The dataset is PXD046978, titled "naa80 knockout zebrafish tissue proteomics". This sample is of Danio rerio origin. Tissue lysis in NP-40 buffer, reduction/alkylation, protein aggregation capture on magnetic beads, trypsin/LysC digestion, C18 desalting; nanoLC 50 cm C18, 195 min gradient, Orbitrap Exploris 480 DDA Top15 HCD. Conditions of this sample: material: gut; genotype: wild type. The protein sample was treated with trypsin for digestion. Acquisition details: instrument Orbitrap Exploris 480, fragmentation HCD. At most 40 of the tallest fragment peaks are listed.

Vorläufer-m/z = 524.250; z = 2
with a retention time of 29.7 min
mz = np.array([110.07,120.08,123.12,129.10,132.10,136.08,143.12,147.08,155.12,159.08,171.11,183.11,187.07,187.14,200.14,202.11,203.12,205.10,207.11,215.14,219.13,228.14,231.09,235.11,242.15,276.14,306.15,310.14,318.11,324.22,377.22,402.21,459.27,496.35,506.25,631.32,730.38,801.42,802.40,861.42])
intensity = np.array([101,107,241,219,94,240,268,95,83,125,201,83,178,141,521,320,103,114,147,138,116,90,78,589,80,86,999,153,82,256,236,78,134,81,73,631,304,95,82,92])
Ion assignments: 459.27 is y4+; 631.32 is y6+; 730.38 is y7+; 861.42 is y8+; 187.07 is b2+; 318.11 is b3+; 159.08 is a2+
Assignment: GEMVGDVQGR (0.80)
Neutral mass: 1046.485 Da